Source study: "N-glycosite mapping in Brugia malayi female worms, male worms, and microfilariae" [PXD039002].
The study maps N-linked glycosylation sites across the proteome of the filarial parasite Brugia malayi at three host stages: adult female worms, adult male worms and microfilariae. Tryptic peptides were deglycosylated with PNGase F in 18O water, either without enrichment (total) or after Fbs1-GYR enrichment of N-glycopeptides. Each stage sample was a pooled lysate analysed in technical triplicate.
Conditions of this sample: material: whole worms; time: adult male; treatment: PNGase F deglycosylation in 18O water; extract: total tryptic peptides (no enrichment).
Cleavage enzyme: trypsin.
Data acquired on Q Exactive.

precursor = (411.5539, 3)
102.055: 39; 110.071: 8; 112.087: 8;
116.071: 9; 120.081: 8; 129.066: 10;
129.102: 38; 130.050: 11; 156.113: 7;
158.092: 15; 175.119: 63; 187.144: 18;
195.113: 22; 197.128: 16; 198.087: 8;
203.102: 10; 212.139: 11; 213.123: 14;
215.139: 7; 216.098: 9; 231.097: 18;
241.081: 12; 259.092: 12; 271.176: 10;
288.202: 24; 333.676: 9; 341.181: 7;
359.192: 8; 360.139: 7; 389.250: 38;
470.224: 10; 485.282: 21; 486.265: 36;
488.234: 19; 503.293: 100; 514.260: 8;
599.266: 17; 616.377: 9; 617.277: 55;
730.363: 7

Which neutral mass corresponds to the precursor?
Evaluating 3 × (m/z − 1.00728) gives 1231.640 Da.

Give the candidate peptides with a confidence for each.
KTEEEINTLR (0.99)

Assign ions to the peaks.
y1 (175.12); y2 (288.20); y3 (389.25); y4 (503.29); y5 (616.38); b3 (359.19); b4 (488.23); b5 (617.28); b6 (730.36); y1-NH3 (158.09); y2-NH3 (271.18); y4-H2O (485.28); y4-NH3 (486.27); b2-H2O (212.14); b2-NH3 (213.12); b3-H2O (341.18); b4-H2O (470.22); b5-H2O (599.27); internal TL-CO (187.14); internal TL-H2O (197.13); internal NT-H2O (198.09); internal TE-CO (203.10); internal TL (215.14); internal NT (216.10); internal TE (231.10); internal EE-H2O (241.08); internal EE (259.09); internal TEE (360.14); immonium E (102.06); immonium R-NH3 (112.09)

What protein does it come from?
Bm3342 (Bm3342, A0A1P6BXG4), residues 88 to 97.